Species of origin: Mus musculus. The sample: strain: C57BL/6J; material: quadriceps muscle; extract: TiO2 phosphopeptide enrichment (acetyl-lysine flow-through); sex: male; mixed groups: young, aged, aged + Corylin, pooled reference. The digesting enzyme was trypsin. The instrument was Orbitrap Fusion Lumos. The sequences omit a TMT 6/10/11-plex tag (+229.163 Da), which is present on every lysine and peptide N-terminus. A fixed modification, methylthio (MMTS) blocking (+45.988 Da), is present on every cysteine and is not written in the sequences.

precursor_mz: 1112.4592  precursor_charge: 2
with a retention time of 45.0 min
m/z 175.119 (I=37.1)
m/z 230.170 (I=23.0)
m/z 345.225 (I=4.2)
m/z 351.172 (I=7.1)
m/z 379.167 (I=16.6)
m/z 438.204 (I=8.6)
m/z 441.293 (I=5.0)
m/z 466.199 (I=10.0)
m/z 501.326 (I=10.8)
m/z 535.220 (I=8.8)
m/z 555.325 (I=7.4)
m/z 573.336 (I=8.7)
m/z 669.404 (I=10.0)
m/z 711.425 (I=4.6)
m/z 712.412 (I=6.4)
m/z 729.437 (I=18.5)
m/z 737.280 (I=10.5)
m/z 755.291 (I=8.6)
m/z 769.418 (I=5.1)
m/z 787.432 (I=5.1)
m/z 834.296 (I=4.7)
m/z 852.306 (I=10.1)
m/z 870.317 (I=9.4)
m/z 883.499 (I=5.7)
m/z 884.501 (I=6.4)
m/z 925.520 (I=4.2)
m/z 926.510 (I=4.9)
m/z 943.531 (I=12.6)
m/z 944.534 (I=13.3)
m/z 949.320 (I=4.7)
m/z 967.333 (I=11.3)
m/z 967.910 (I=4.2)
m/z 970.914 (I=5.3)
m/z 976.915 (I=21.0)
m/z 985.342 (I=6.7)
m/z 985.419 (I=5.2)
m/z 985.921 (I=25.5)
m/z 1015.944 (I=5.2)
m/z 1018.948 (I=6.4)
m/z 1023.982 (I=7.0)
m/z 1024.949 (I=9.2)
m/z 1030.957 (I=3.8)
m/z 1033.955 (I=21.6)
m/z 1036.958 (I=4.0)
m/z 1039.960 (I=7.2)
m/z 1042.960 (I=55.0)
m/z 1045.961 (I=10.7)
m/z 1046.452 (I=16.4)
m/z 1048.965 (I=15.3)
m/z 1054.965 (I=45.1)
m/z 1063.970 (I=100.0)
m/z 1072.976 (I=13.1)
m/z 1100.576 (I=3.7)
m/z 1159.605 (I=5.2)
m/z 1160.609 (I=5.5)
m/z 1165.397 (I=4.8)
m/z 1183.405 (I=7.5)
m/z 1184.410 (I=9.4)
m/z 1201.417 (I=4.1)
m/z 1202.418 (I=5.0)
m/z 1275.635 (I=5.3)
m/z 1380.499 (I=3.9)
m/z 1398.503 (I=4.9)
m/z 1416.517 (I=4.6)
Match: CSSSDDDT(ph)DVDVEGLRR (near certain)
Formula: C80[13C]4H140N24[15N]O39PS2
Calculated monoisotopic mass: 2222.9024 Da
Error: +0.7 ppm
Intensity explained: 34%
Cleavages seen: 9 of 16
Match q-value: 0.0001
Source protein: Pre-B-cell leukemia transcription factor-interacting protein 1 (Pbxip1, Q3TVI8)
Location: 141-157
Protein's organism: Mus musculus
Residues whose order the peaks leave open: S3-D5, T8-D9, V10-D11, V12-E13, G14-R16
Identified fragments: 175.119 (y1) | 230.170 (cleaved tag) | 351.172 (a1) | 379.167 (b1) | 438.204 (a2) | 466.199 (b2) | 501.326 (y4) | 535.220 (b3-H2O) | 711.425 (y6-H2O) | 712.412 (y6-NH3) | 729.437 (y6) | 737.280 (b5-H2O) | 755.291 (b5) | 852.306 (b6-H2O) | 870.317 (b6) | 925.520 (y8-H2O) | 926.510 (y8-NH3) | 943.531 (y8) | 944.534 (y8 isotope) | 967.333 (b7-H2O) | 985.342 (b7) | 1183.405 (b9-H3PO4) | 1184.410 (b9-H3PO4 isotope)